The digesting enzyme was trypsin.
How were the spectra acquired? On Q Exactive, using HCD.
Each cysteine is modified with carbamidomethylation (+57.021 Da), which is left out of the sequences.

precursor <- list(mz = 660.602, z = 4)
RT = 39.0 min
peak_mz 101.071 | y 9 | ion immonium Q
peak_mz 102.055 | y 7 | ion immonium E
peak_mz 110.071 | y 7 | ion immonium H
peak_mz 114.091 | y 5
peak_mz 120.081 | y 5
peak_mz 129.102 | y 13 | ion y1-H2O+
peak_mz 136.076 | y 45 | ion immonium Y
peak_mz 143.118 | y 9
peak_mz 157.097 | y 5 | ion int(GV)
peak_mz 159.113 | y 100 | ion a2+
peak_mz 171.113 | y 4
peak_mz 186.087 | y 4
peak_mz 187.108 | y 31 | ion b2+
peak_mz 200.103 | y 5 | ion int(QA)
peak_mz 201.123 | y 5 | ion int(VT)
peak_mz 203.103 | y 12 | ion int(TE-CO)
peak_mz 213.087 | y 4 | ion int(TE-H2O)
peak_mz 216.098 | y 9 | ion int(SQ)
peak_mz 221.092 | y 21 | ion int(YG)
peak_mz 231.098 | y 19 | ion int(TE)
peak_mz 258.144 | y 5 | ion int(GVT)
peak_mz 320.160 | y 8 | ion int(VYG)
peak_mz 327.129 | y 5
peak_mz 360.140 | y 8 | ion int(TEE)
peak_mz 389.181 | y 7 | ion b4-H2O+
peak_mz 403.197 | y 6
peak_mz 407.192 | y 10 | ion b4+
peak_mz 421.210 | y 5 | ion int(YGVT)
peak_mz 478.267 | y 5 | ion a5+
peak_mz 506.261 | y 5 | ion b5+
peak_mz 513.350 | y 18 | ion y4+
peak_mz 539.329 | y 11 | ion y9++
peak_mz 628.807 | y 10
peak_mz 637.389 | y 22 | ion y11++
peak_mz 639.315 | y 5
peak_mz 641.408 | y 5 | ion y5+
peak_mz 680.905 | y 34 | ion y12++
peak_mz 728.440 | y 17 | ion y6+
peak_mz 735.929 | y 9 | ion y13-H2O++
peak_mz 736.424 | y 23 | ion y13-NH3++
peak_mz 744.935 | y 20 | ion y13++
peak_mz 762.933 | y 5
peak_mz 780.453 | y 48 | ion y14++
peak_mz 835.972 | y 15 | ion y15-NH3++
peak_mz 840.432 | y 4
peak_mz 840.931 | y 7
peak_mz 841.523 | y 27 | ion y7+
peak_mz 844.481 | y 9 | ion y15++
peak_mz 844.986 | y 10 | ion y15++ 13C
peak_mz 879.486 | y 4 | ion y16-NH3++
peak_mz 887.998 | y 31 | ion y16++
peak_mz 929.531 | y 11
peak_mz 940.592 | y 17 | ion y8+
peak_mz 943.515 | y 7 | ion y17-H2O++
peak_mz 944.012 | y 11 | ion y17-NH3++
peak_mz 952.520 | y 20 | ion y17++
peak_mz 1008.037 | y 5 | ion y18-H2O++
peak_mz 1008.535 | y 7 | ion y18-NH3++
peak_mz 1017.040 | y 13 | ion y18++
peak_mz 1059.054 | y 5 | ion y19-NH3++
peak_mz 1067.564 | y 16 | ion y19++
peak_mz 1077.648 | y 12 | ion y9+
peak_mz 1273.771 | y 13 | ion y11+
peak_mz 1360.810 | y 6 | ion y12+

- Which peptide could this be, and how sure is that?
  SVYGVTEESQAQSPVHVLSQPIRK
Reliability: 99%
Alternative assignments: none found

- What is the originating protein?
  Regulator of G-protein signaling 6 (RGS6, P49758), residues 232 to 255.

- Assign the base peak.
  m/z: 159.113 | Ion: a2+ | Description: the first 2 residues (SV), charge 1+, minus CO

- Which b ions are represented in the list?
  b2, b4 and b5.

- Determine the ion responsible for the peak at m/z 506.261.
  The ion b5+ accounts for m/z 506.261: the first 5 residues (SVYGV), charge 1+.